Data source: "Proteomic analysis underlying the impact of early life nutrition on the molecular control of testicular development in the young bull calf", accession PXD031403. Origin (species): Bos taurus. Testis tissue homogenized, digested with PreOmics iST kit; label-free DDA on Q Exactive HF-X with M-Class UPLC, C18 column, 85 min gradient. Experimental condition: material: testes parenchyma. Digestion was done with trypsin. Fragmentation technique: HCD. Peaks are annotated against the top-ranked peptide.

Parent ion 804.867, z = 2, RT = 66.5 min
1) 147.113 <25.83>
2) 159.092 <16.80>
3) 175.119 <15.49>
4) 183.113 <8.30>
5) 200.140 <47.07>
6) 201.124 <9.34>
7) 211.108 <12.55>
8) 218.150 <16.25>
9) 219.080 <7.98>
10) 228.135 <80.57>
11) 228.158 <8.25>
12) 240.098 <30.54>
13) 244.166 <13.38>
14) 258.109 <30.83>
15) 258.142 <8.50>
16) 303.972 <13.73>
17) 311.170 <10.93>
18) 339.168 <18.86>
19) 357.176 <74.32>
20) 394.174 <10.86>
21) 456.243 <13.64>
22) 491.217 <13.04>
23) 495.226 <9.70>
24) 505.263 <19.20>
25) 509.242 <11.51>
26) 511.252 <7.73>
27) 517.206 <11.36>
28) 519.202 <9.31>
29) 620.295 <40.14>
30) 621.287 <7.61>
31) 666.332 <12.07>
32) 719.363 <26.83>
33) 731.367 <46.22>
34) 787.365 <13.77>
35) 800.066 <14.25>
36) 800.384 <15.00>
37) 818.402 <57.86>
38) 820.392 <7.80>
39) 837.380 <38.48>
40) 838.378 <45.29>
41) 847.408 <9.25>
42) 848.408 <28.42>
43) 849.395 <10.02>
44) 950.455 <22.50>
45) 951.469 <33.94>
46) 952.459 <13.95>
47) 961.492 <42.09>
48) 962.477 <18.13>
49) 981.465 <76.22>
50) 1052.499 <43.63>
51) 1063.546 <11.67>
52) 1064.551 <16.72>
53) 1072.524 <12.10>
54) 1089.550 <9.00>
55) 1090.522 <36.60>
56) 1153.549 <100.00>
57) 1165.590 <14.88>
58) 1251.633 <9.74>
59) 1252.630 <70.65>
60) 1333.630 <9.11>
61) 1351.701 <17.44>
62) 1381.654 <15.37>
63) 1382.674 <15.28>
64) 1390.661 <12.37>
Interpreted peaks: y1 = 147.113 | y2 = 218.150 | y5 = 505.263 | y6 = 620.295 | y7 = 719.363 | y8 = 848.408 | y9 = 961.492 | y10 = 1090.522 | y12 = 1333.630 | y13 = 1390.661 | b2 = 219.080 | b5 = 519.202 | y2-H2O = 200.140 | y2-NH3 = 201.124 | y10-H2O = 1072.524 | Imm-W = 159.092
Leading candidate: MSGGWELEVN(+0.98)GTEAK
Probability: 0.99
Elemental formula: C68H105N17O26S
Share of listed intensity explained: 23%
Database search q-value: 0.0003